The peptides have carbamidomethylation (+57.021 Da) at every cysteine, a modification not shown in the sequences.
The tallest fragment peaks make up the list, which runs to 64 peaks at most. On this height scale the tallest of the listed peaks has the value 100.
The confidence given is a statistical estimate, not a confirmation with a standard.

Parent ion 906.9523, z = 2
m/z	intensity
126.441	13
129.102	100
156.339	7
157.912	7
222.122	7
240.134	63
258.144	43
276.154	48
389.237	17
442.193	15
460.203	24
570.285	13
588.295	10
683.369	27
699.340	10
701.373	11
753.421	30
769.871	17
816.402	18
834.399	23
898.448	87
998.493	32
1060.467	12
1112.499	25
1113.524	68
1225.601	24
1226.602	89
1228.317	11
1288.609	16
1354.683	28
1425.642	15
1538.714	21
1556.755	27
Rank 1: EKSDKLDEDLNHIEK [0.99]
Mods: none
Error: -0.0 ppm
Bonds covered: 8 of 14
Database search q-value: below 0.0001
Measured neutral mass: 1811.890 Da
Assigned peaks:
  129.102 y1-H2O
  240.134 b2-H2O
  258.144 b2
  276.154 y2
  389.237 y3
  442.193 b4-H2O
  460.203 b4
  570.285 b5-H2O
  588.295 b5
  683.369 b6-H2O
  701.373 b6
  753.421 y6
  769.871 y13-NH3 2+
  816.402 b7
  1060.467 b9
  1225.601 y10
  1538.714 y13-NH3

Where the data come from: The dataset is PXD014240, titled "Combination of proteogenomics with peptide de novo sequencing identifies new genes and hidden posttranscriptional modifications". The material is from Sordaria macrospora. The sample: strain: R19027 (wild type); genotype: wild type; genome: PRJNA391581; material: mycelium; time: 7 days; medium: BMM liquid medium; method: trypsin digestion, pH 8. Protein digestion was performed with trypsin.